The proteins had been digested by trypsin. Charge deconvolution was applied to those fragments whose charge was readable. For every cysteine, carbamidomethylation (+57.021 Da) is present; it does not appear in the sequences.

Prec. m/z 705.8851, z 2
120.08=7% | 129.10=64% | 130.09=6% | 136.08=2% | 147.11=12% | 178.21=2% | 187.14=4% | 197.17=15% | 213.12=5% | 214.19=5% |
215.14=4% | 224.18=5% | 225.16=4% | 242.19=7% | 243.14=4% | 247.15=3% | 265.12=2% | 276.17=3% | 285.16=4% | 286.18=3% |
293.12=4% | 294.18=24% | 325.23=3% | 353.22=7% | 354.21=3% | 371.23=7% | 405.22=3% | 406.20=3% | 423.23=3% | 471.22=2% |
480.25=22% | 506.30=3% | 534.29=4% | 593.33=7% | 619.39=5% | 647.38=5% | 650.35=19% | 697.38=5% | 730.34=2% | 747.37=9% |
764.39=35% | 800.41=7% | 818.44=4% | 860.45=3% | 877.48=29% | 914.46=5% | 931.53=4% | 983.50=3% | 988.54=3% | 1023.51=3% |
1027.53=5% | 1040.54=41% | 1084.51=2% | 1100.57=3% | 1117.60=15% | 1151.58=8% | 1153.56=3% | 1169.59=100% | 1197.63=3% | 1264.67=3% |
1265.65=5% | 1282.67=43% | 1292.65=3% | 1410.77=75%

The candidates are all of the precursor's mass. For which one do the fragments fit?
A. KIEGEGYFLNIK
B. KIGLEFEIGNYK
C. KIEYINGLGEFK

Choice C (KIEYINGLGEFK). Totals of matched b and y ions: 8 for A, 5 for B and 20 for C.

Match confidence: very high
Ion assignments:
y1 +K: 147.11
y2 +F: 294.18
y3 +E: 423.23
y4 +G: 480.25
y5 +L: 593.33
y6 +G: 650.35
y7 +N: 764.39
y8 +I: 877.48
y9 +Y: 1040.54
y10 +E: 1169.59
y11 +I: 1282.67
b2 +KI: 242.19
b3 +E: 371.23
b4 +Y: 534.29
b5 +I: 647.38
b7 +NG: 818.44
b8 +L: 931.53
b9 +G: 988.54
b10 +E: 1117.60
b11 +F: 1264.67
y1-18: 129.10
y1-17: 130.09
y2-18: 276.17
y3-18: 405.22
y3-17: 406.20
y7-17: 747.37
y8-17: 860.45
y9-17: 1023.51
y10-18: 1151.58
y11-17: 1265.65
b2-18: 224.18
b2-17: 225.16
b3-18: 353.22
b3-17: 354.21
b10-17: 1100.57
a2: 214.19
a4: 506.30
a5: 619.39
precursor-17^2: 697.38
precursor: 1410.77
int IE-28: 215.14
int IE: 243.14
int EY-28: 265.12
int ING: 285.16
int EY: 293.12
immonium F: 120.08
immonium Y: 136.08